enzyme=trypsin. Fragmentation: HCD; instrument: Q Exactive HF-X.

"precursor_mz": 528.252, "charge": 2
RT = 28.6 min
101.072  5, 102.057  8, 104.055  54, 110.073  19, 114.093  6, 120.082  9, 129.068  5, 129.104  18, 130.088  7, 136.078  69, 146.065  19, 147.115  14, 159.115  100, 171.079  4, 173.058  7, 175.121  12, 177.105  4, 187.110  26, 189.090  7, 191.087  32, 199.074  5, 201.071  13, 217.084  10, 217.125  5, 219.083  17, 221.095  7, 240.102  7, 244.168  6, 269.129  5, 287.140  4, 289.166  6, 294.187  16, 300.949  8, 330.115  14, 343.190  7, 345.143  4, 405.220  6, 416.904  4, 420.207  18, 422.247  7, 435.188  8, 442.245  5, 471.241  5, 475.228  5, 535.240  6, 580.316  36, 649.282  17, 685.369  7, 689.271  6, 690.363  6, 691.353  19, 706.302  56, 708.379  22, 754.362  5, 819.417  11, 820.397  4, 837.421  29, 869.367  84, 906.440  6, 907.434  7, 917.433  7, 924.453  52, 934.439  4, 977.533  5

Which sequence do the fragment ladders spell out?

The precursor m/z of 528.252 at charge 2+ translates to a neutral mass of 1054.489 Da.

y series from the C-terminal end, starting value H2O + H+ (19.018):
y1 147.115: +128.097 = K
y2 294.187: +147.072 = F
y3 422.247: +128.060 = Q
y5 580.316: +158.069 = maybe A + S, or G + T; order not shown
y6 708.379: +128.063 = Q
y7 837.421: +129.042 = E
y8 924.453: +87.032 = S
What is left from the last y ion to MH+: 131.04 = M

These steps get as far as MSEQ[158.069]QFK, leaving the gaps open.

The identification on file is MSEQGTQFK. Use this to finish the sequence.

158.069 = GT (calculated 158.069)
Whole peptide: calculated 1054.475 Da, measured 1054.489.

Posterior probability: 99%
Fragment annotation: 147.115 (y1); 294.187 (y2); 422.247 (y3); 580.316 (y5); 708.379 (y6); 837.421 (y7); 924.453 (y8); 219.083 (b2); 129.104 (y1-H2O); 130.088 (y1-NH3); 405.220 (y3-NH3); 690.363 (y6-H2O); 691.353 (y6-NH3); 819.417 (y7-H2O); 820.397 (y7-NH3); 906.440 (y8-H2O); 907.434 (y8-NH3); 201.071 (b2-H2O); 330.115 (b3-H2O); 191.087 (a2); 269.129 (int. QGT-H2O); 287.140 (int. QGT); 345.143 (int. SEQ); 101.072 (immonium Q); 102.057 (immonium E); 104.055 (immonium M); 120.082 (immonium F)
Looks chimeric with: SVYGNDMNR/2 at m/z 528.24, with 175.121 (y1); 187.110 (b2); 289.166 (y2); 420.207 (y3); 535.240 (y4); 649.282 (y5); 706.302 (y6); 869.367 (y7)